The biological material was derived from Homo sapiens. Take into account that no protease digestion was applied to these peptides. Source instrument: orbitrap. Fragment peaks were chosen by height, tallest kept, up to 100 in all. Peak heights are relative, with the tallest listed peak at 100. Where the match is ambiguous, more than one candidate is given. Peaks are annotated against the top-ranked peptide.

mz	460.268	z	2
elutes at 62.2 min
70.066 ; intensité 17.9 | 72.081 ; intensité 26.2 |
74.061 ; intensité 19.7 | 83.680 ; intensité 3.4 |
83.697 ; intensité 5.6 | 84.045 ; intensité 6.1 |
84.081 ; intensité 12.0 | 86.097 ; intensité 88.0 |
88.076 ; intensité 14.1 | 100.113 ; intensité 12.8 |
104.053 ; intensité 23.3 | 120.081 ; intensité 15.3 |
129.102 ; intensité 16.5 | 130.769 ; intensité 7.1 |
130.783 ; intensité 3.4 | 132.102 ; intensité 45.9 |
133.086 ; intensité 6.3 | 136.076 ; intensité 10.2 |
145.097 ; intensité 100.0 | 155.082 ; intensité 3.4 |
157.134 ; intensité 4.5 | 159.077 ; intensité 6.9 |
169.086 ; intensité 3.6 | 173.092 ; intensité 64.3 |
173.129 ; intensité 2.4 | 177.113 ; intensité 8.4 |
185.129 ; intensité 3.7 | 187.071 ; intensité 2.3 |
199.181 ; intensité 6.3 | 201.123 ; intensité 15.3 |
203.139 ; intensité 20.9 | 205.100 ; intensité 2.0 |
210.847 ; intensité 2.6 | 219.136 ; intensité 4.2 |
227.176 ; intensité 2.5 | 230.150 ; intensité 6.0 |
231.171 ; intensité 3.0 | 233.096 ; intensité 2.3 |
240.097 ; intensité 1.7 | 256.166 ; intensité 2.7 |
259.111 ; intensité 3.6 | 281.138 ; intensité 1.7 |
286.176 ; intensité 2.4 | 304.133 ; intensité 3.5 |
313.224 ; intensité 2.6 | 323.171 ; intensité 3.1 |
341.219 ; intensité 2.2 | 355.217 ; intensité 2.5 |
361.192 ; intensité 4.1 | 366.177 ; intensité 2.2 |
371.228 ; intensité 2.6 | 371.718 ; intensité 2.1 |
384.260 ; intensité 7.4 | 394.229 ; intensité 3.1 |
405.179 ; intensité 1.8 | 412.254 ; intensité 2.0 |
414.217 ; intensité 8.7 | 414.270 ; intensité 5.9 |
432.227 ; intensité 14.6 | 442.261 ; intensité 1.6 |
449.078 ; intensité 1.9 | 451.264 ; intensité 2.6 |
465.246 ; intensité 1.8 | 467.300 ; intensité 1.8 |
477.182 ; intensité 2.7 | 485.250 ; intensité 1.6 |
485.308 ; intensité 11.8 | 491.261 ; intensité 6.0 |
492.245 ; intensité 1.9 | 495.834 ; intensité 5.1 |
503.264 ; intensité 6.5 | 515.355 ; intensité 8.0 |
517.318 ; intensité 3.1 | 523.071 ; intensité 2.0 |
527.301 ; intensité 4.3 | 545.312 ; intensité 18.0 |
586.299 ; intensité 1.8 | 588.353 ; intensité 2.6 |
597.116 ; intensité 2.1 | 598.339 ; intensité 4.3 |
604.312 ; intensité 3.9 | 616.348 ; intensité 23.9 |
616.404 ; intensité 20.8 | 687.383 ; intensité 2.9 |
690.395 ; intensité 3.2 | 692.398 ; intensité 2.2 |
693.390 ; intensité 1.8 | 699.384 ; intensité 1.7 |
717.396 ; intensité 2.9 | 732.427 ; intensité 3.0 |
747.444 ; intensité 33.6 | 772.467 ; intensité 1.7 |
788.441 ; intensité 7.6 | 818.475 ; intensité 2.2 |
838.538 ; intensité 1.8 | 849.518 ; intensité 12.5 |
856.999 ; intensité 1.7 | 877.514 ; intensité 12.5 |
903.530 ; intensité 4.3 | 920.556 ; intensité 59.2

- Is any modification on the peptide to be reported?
  No, none to report.

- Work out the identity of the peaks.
  132.10 [y1+], 203.14 [y2+], 515.36 [y5+], 616.40 [y6+], 747.44 [y7+], 818.48 [y8+], 173.09 [b2+], 304.13 [b3+], 405.18 [b4+], 604.31 [b6+], 717.40 [b7+], 788.44 [b8+], 185.13 [y2-H2O+], 155.08 [b2-H2O+], 586.30 [b6-H2O+], 699.38 [b7-H2O+], 74.06 [a1+], 145.10 [a2+], 451.26 [p-H2O++], 205.10 [int. MT-CO], 230.15 [int. TK], 233.10 [int. MT], 256.17 [int. ALA], 313.22 [int. KAL], 361.19 [int. MTK], 384.26 [int. KALA], 414.27 [int. TKAL], 432.23 [int. AMTK], 84.08 [imm K-NH3], 86.10 [imm L/I], 104.05 [imm M]

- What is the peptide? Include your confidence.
  TAMTKALAL (near certain, 99%)

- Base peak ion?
  The identity of the m/z 145.097 peak is a2+: the first 2 residues (TA), charge 1+, minus CO.

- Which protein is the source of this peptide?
  L-fucose dehydrogenase (HSD17B14, Q9BPX1), residues 162 to 170.

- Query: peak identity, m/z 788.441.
  For m/z 788.441, the assignment is b8+: the first 8 residues (TAMTKALA), charge 1+.